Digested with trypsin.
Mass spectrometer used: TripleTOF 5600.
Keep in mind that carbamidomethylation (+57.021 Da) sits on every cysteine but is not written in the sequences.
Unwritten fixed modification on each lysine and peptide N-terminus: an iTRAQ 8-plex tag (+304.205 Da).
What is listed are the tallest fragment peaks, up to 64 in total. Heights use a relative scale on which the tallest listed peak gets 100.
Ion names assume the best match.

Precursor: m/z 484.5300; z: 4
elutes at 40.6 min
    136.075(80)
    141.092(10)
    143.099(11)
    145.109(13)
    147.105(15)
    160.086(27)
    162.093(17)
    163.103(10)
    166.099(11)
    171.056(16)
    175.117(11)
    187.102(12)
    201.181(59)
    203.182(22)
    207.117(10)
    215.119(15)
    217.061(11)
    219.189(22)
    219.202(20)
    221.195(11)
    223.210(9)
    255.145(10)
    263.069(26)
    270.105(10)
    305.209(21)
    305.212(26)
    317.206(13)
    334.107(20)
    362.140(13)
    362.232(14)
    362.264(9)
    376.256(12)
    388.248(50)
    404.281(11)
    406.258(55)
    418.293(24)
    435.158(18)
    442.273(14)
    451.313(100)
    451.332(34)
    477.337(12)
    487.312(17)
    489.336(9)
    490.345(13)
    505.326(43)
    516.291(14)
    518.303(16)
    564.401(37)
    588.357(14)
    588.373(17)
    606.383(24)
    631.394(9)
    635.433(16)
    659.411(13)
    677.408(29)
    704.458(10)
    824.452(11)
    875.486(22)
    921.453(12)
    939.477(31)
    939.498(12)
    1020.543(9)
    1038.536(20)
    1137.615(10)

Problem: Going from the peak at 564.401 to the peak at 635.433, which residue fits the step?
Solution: Observed 71.032, residue mass 71.037, matched to alanine (A).

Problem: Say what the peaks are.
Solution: 136.08 [imm Y]; 263.07 [int M[Oxidation]D]; 305.21 [cleaved tag]; 334.11 [int AM[Oxidation]D]; 406.26 [b1]; 451.31 [y1]; 477.34 [a2]; 487.31 [b2-H2O]; 505.33 [b2]; 564.40 [y2]; 588.37 [b3-H2O]; 606.38 [b3]; 635.43 [y3]; 659.41 [b4-H2O]; 677.41 [b4]; 824.45 [b5]; 921.45 [b6-H2O]; 939.48 [b6]; 1020.54 [b7-H2O]; 1038.54 [b7]; 1137.62 [b8]

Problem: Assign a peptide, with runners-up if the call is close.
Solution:
  TVTAM[Oxidation]DVVYALK - secure

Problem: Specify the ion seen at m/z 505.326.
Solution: mz=505.326; ion=b2; description=the first 2 residues (TV), charge 1+

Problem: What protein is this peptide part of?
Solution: Histone H4 (H4c1, P62806), residues 81 to 92; number of other genes with the same peptide: 1.

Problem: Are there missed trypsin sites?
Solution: None present.